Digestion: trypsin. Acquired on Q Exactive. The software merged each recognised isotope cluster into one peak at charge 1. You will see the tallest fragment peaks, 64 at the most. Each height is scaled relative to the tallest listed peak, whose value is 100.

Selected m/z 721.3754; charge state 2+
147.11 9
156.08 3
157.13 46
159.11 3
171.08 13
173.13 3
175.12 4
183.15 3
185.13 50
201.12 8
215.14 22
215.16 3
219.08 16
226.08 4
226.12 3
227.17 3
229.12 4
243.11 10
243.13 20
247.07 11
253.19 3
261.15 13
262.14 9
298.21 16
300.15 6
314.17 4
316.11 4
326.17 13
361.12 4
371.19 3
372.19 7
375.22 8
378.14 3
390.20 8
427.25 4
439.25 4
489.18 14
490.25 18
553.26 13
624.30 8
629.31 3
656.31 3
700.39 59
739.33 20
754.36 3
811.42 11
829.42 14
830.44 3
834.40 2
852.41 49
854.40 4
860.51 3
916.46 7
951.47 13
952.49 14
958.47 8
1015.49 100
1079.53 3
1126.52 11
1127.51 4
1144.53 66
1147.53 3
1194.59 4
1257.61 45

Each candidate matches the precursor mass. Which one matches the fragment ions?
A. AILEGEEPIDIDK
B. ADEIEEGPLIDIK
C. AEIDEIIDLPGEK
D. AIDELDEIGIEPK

Result: A, AILEGEEPIDIDK. b and y ions that find a matching peak: 15 for A, 3 for B, 2 for C and 5 for D.

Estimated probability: 99%
Peak identities: 147.11: y1, 157.13: a2, 185.13: b2, 201.12: internal ID-28, 215.14: internal LE-28, 227.17: internal IL, 229.12: internal ID, 243.13: internal LE, 262.14: y2, 298.21: b3, 300.15: internal LEG, 316.11: internal EGE, 326.17: internal PID, 375.22: y3, 427.25: b4, 439.25: internal PIDI, 490.25: y4, 629.31: y11^2, 700.39: y6, 811.42: y7-18, 829.42: y7, 952.49: b9, 958.47: y8, 1015.49: y9, 1126.52: y10-18, 1127.51: y10-17, 1144.53: y10, 1257.61: y11